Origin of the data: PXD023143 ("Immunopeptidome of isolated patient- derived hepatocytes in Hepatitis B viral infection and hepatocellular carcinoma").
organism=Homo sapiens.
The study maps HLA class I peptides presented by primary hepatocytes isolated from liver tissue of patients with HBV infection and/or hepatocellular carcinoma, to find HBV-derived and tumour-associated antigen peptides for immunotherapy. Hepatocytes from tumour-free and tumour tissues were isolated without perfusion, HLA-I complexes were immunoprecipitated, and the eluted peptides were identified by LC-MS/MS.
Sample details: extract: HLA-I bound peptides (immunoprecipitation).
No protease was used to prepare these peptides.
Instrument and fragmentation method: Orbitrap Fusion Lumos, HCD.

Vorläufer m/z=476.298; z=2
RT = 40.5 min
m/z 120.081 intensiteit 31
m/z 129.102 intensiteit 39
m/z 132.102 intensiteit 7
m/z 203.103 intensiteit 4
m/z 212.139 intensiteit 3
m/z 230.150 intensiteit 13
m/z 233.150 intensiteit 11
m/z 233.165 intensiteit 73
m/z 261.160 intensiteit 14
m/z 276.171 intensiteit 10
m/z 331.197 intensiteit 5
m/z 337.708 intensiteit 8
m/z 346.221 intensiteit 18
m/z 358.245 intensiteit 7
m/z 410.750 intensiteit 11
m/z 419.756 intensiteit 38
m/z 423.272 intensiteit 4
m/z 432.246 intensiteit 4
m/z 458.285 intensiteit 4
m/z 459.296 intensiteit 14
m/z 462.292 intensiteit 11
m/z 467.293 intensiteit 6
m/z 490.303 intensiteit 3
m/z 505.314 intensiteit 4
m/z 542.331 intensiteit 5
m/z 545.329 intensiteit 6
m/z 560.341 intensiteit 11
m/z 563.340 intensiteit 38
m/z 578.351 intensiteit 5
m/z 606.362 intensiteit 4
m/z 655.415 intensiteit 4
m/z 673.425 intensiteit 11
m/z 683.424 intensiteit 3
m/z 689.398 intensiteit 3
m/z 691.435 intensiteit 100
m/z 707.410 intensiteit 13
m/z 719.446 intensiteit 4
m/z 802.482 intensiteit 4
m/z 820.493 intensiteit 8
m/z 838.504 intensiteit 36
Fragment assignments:
132.10 y1
233.15 y2
462.29 y4
563.34 y5
691.44 y6
346.22 y6^2
838.50 y7
419.76 y7^2
261.16 b2
490.30 b4
719.45 b6
820.49 b7
410.75 b7^2
545.33 y5-18
673.43 y6-18
337.71 y6-17^2
802.48 b7-18
233.17 a2
467.29 precursor-18^2
203.10 int. TT
212.14 int. KT-18
230.15 int. KT
276.17 int. FK
331.20 int. TKT
358.25 int. KTK
432.25 int. TKTT
459.30 int. KTKT
505.31 int. FKTK
120.08 immonium F
Possible identities:
  LFKTKTTL	very high, 99%
PTMs: none
Calculated mass: 950.5801 Da
Matched intensity: 84%
Cleavages seen: 6 of 7
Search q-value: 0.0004
Source protein: Phospholipid phosphatase 3 (PLPP3, O14495)
Position in protein: 277-284
Protein's organism: Homo sapiens
Observed mass: 950.581 Da
Order not fixed by the main ion series: K5-T6